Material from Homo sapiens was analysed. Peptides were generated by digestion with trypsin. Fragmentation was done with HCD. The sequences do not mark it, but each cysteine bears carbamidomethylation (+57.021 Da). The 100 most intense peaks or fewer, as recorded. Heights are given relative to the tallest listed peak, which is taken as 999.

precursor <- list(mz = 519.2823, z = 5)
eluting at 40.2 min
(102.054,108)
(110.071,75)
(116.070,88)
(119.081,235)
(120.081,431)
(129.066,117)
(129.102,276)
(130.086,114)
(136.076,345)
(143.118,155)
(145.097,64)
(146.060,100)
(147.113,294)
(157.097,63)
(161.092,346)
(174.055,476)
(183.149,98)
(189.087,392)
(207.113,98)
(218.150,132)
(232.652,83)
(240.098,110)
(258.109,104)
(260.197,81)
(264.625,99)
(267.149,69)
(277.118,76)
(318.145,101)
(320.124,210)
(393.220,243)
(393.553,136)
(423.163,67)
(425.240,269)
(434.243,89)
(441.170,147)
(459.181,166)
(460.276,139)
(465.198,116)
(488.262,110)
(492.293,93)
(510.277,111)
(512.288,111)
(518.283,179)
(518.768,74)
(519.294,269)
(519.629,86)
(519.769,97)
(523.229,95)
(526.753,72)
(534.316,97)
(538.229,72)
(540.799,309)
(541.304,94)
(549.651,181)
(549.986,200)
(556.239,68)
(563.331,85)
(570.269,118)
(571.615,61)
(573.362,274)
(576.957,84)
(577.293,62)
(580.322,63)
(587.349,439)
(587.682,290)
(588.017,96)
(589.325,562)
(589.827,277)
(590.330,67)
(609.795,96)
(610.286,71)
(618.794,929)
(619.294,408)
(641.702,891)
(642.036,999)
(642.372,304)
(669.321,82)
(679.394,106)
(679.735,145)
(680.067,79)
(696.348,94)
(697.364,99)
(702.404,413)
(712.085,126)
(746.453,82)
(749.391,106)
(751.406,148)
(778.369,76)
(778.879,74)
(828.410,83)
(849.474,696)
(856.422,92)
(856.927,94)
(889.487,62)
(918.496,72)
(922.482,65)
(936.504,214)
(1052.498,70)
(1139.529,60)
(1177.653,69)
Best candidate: EQNSPIYISRIIPGGVAERHGGLK as its M+1 isotope
How sure: probable, 90%
Elemental formula: C114H187N35O34
Theoretical neutral mass: 2590.3980 Da
Intensity explained: 50%
From protein: Protein lin-7 homolog A (LIN7A, O14910)
Taxon: Homo sapiens
Neutral mass: 2591.375 Da (M+1 peak)
Residues the ladder does not order: E1-Q2, N3-S4, S9-R10, G15-V16, A17-G22
Identified fragments: y18 3+ M+1 = 642.036; y18 3+ = 641.702; y8-H2O = 849.474; y12 2+ = 589.325; y17 3+ = 587.349; y14 2+ = 702.404; Imm-Y = 136.076; y11 2+ = 540.799; y18 3+ M+2 = 642.372; y1 = 147.113; y17 3+ M+1 = 587.682; y12 2+ M+1 = 589.827; y1-H2O = 129.102; y8-H2O 2+ = 425.240; y12 3+ = 393.220; y16 3+ M+1 = 549.986; y16 3+ = 549.651; b4 = 459.181; b4-H2O = 441.170; y12 3+ M+1 = 393.553; y1-NH3 = 130.086; y10 2+ = 512.288; b2-H2O = 240.098; a1 = 102.054; y19 3+ = 679.394; b2 = 258.109; y17 3+ M+2 = 588.017; y11 2+ M+1 = 541.304; y8 2+ = 434.243; b6 = 669.321; y2 = 260.197; Imm-H = 110.071; b5-H2O = 538.229; y12 = 1177.653; b5 = 556.239; y12 2+ M+2 = 590.330; y12-H2O 2+ = 580.322; internal GV = 157.097; b17-H2O 2+ = 889.487